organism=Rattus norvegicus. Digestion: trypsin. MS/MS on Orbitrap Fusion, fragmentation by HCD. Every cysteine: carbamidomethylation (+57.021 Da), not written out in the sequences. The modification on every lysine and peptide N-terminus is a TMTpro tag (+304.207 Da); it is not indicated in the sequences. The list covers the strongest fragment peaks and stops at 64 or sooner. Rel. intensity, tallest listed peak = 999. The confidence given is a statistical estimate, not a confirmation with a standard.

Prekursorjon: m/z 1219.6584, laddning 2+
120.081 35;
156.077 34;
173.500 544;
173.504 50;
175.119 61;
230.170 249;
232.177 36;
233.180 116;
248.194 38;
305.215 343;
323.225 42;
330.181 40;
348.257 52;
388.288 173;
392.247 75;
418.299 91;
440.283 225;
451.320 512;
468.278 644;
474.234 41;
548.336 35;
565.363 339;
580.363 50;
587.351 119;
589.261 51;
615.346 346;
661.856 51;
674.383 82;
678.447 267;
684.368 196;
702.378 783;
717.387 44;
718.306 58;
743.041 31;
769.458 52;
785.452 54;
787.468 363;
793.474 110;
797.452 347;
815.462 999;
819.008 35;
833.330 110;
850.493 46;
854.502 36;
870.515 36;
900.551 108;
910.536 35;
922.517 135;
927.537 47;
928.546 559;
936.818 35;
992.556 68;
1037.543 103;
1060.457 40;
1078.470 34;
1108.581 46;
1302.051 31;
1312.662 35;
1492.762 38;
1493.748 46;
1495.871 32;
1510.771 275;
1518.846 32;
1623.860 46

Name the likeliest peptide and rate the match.
YFSLIPTGFADEDINK (prob. 99%)

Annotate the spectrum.
- immonium F, 120.081
- whole tag, 305.215
- a1, 440.283
- y1, 451.320
- b1, 468.278
- int. PTGFA, 474.234
- y2-NH3, 548.336
- y2, 565.363
- a2, 587.351
- int. PTGFAD, 589.261
- b2, 615.346
- a3, 674.383
- y3, 678.447
- b3-H2O, 684.368
- b3, 702.378
- a4, 787.468
- y4, 793.474
- b4-H2O, 797.452
- b4, 815.462
- a5, 900.551
- b5-H2O, 910.536
- y5, 922.517
- b5, 928.546
- y6, 1037.543
- y7, 1108.581
- y9, 1312.662
- y11-H2O, 1492.762
- y11-NH3, 1493.748
- y11, 1510.771
- y12, 1623.860

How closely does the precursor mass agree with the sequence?
The theoretical value, m/z 1219.6586, yields a relative error of -0.2 ppm.

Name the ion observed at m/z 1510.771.
m/z 1510.771 is identified as y11, representing the last 11 residues (PTGFADEDINK), charge 1+.

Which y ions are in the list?
y1, y2, y3, y4, y5, y6, y7, y9, y11 and y12.